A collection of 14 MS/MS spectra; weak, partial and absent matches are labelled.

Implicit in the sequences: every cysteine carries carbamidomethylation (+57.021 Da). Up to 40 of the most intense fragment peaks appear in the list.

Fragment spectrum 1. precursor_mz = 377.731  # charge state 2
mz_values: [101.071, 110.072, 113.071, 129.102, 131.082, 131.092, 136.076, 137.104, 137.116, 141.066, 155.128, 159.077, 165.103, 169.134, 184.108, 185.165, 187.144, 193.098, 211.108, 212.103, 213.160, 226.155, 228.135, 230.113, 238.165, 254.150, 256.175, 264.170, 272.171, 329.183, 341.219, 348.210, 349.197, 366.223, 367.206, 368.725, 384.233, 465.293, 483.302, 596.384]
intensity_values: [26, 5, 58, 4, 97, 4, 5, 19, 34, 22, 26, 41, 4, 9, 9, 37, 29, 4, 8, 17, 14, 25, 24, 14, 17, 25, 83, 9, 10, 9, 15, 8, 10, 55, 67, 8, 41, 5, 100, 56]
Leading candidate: no reliable match

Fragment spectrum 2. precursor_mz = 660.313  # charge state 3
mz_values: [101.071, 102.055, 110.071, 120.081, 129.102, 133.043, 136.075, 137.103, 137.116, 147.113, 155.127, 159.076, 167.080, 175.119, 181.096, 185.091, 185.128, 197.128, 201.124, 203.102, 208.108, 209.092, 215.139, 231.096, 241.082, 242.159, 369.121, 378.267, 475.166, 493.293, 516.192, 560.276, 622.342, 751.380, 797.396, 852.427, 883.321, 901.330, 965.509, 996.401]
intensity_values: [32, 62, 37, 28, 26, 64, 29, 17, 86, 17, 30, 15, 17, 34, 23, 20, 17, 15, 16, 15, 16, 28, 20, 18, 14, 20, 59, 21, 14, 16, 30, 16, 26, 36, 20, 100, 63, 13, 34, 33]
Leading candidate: no reliable match

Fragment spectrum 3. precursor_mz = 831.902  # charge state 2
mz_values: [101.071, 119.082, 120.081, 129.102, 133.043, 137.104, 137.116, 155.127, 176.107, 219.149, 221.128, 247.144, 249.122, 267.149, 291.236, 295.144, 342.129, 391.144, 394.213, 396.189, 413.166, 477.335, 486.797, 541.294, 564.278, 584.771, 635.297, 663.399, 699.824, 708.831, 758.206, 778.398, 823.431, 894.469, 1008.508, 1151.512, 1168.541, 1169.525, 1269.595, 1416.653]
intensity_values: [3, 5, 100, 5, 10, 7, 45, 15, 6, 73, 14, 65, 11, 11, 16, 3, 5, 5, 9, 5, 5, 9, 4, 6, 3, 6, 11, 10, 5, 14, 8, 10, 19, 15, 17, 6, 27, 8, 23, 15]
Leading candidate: not identified

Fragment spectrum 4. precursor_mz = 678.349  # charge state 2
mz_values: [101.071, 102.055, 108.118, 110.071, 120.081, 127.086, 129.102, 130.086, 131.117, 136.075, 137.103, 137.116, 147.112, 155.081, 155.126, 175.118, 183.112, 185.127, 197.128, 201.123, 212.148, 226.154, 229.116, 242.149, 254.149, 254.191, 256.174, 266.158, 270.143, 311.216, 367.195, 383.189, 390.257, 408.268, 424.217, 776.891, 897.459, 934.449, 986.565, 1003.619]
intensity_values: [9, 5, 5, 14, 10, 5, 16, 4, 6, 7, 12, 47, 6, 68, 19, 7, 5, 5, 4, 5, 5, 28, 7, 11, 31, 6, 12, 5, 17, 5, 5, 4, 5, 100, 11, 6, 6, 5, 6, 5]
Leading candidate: unidentified

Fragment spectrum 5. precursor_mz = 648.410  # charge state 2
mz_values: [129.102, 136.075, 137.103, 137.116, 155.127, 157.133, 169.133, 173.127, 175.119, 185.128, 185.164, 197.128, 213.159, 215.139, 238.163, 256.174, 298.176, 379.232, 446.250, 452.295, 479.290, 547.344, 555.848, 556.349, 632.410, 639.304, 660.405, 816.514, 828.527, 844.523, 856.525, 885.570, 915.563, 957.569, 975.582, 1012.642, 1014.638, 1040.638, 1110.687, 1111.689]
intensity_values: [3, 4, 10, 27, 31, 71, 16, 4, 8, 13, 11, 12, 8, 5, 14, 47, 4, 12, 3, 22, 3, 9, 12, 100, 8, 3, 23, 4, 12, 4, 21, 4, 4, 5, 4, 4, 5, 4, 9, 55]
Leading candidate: unassigned

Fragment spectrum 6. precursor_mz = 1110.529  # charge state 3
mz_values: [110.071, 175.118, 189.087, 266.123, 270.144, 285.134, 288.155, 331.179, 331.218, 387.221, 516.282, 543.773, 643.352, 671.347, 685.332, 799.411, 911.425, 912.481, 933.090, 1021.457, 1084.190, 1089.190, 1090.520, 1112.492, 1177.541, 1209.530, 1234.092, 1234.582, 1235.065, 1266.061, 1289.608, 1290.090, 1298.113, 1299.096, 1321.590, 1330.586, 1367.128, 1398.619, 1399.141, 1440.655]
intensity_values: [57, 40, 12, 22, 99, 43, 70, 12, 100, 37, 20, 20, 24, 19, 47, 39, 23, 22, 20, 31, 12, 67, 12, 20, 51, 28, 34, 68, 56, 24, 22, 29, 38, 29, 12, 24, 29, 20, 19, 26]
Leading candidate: TSVVFHQLGTAM[+15.9949]PMSVEEGPECQGPVVDRR
ID confidence: 0.80
Other candidates: TSVVFHQLGTAMPM[+15.9949]SVEEGPECQGPVVDRR - 0.05
Peak annotations (best match): 331.218 is y2+; 270.144 is b3-H2O+; 288.155 is b3+; 1089.190 is p-CH4SO+++; 110.071 is imm(H); 1177.541 is y22-CH4SO++; 685.332 is y12++; 285.134 is internal FH; 175.118 is y1+; 799.411 is b7+; 387.221 is b4+; 1021.457 is y18++; 1209.530 is y22++; 643.352 is a6+; 1266.061 is y23++; 912.481 is b8+; 266.123 is internal HQ; 543.773 is y9++; 516.282 is b5-H2O+; 1398.619 is y25++; 671.347 is b6+; 189.087 is b2+; 1321.590 is y24-NH3++

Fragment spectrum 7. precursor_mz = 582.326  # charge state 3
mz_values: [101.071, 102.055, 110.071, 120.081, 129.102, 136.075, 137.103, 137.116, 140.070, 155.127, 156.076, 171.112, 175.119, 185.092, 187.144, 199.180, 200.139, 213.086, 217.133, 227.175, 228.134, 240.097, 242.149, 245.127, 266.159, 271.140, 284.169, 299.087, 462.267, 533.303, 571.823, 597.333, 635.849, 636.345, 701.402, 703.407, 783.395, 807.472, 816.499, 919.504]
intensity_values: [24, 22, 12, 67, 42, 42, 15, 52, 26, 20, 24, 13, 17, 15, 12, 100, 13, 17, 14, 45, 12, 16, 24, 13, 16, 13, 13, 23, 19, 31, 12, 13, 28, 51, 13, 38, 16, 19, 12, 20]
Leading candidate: QEGEKLPFLGLALSSR
ID confidence: 0.85
Formula: C78H129N21O24
Theoretical neutral mass: 1743.9519 Da
Bonds covered: 5 of 15
Peak annotations: 120.081 is imm(F); 703.407 is y7+; 533.303 is y5+; 101.071 is a1+; 242.149 is internal GLA; 102.055 is imm(E); 462.267 is y4+; 175.119 is y1+; 240.097 is b2-H2O+; 245.127 is y2-NH3+; 816.499 is y8+

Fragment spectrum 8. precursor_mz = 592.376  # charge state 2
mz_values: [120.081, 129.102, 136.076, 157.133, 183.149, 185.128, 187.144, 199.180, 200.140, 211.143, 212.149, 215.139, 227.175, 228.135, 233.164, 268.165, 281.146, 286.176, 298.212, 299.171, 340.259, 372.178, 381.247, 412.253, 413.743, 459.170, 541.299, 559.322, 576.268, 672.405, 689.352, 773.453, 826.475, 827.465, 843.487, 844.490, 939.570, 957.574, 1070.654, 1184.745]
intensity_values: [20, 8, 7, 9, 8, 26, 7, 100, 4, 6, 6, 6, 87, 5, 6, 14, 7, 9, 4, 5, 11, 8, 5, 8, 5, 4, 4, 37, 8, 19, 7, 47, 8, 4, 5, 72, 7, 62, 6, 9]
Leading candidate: ILLAAAPTSKAK
ID confidence: 0.65
Peak annotations: 199.180 is a2+; 227.175 is b2+; 844.490 is y9+; 957.574 is y10+; 773.453 is y8+; 185.128 is internal LA; 340.259 is b3+; 157.133 is internal LA-CO; 826.475 is y9-H2O+; 129.102 is y1-H2O+; 939.570 is y10-H2O+; 1070.654 is y11+; 413.743 is y9-H2O++; 298.212 is internal LLA; 200.140 is y2-H2O+; 827.465 is y9-NH3+

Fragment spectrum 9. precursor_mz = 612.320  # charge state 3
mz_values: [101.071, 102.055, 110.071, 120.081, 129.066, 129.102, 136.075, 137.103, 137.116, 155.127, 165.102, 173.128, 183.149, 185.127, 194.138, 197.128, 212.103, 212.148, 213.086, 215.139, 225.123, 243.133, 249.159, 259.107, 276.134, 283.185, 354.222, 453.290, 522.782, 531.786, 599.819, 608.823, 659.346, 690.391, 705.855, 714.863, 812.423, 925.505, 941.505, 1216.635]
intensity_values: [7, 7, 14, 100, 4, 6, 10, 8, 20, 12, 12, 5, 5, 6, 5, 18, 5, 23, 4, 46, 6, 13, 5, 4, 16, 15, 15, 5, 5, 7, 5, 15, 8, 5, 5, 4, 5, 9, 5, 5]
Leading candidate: not identified

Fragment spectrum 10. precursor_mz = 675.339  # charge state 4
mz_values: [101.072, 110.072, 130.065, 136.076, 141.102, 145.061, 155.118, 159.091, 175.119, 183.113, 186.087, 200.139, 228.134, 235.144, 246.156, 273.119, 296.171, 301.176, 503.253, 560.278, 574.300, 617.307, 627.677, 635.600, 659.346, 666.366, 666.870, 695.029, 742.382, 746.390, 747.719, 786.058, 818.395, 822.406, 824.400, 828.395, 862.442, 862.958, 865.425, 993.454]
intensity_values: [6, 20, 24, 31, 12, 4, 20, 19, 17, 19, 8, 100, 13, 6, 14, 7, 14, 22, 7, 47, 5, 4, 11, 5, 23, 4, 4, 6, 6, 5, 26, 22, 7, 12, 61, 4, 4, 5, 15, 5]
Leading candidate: unidentified

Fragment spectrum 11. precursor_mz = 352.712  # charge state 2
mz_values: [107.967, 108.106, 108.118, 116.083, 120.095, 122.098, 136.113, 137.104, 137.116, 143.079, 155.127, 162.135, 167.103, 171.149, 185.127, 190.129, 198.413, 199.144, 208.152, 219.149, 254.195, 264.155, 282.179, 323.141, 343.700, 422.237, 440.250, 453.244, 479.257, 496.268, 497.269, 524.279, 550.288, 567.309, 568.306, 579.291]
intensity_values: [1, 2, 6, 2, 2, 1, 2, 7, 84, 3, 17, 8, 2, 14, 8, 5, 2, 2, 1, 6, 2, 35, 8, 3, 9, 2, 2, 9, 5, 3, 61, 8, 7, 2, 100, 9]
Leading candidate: unidentified

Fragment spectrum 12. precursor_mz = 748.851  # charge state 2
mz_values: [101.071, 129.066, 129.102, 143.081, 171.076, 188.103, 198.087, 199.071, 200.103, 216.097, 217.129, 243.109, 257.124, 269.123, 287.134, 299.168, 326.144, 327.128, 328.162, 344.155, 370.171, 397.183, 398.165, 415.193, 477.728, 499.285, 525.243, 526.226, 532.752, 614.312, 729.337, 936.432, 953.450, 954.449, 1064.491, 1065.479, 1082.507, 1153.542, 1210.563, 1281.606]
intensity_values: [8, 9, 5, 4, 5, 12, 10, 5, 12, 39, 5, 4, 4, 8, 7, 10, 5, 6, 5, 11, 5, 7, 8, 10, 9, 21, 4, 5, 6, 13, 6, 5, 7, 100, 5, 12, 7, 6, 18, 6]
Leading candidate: TNAEYVVNFHM[+15.9949]R
ID confidence: 0.50
Peak annotations: 216.097 is b2+; 1210.563 is y9+; 188.103 is a2+; 198.087 is b2-H2O+; 269.123 is b3-H2O+; 398.165 is b4-H2O+; 287.134 is b3+; 1281.606 is y10+; 532.752 is y8-NH3++; 199.071 is b2-NH3+; 1064.491 is y8-NH3+

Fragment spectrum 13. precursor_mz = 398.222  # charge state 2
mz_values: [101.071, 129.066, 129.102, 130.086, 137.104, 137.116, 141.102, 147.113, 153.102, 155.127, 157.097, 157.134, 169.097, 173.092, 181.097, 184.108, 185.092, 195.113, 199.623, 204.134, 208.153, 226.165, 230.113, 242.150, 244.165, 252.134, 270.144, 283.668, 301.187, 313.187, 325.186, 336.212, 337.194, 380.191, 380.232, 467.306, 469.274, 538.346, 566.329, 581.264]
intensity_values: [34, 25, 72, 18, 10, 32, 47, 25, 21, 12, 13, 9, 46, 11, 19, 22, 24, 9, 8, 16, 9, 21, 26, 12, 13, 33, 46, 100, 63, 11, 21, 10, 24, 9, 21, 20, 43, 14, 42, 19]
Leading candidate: GATPAPPGK
ID confidence: 0.98
Formula: C35H58N10O11
Theoretical neutral mass: 794.4287 Da
Bonds covered: 7 of 8
Peak annotations: 283.668 is y6++; 129.102 is y1-H2O+; 301.187 is y3+; 141.102 is internal PA-CO; 270.144 is internal ATP; 169.097 is internal PA; 469.274 is y5+; 566.329 is y6+; 101.071 is a2+; 252.134 is internal PPG; 230.113 is b3+; 129.066 is b2+; 147.113 is y1+; 380.232 is y4-H2O+; 325.186 is y7-H2O++; 130.086 is y1-NH3+; 204.134 is y2+; 173.092 is internal AT; 380.191 is b5-H2O+; 195.113 is internal PP; 199.623 is y4++

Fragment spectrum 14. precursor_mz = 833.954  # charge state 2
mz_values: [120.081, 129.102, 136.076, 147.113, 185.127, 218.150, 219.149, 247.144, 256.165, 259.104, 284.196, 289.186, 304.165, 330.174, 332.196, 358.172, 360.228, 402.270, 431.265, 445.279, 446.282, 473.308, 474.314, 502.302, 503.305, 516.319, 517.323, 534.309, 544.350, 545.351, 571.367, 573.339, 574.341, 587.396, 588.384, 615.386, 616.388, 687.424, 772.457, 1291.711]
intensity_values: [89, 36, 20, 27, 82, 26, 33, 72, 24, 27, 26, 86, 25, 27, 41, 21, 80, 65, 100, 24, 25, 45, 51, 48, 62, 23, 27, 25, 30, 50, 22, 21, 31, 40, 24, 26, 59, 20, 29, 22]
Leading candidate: unknown

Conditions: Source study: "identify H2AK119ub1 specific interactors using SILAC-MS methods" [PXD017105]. The sample was obtained from Homo sapiens. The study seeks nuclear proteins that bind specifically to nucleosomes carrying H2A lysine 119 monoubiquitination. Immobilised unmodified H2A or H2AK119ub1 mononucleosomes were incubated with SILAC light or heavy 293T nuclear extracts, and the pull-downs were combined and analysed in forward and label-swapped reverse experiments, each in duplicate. The sample: strain: HEK293T; material: nuclear extract pull-down; extract: mononucleosome pull-down, in-gel digest; bait: H2AK119ub1 mononucleosome and unmodified H2A mononucleosome mixed. Protease: trypsin. Precursors were fragmented using HCD; instrument: Q Exactive.